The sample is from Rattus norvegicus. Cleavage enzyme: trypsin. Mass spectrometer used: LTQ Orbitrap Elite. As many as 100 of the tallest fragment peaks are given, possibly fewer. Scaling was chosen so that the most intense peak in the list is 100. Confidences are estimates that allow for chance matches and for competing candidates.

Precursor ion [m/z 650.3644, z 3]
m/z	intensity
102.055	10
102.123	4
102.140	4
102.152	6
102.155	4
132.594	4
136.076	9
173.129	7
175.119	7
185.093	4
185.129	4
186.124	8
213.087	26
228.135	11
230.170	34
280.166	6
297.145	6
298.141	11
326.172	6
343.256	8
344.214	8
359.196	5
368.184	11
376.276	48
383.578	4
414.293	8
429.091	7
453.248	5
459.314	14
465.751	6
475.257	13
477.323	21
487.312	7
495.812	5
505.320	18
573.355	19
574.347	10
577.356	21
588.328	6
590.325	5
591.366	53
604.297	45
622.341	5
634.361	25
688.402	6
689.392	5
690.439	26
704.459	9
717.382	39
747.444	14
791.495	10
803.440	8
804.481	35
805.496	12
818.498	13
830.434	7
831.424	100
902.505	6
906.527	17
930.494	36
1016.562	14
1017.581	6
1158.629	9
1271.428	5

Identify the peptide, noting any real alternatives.
(+229.16)-NMELNVLDSLNTK(+229.16) - near certain, 99%

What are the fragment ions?
imm. E at 102.06, internal LN at 228.14, intact tag at 230.17, b1 at 344.21, y1 at 376.28, y2-H2O at 459.31, b2 at 475.26, y2 at 477.32, y3-H2O at 573.36, y3-NH3 at 574.35, y3 at 591.37, b3 at 604.30, y4 at 704.46, b4 at 717.38, y12²⁺ at 803.44, b5 at 831.42, b6 at 930.49

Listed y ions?
y1, y2, y3, y4 and y12.

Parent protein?
AP-3 complex subunit delta-1 (Ap3d1, F7F0K5), residues 1014 to 1026.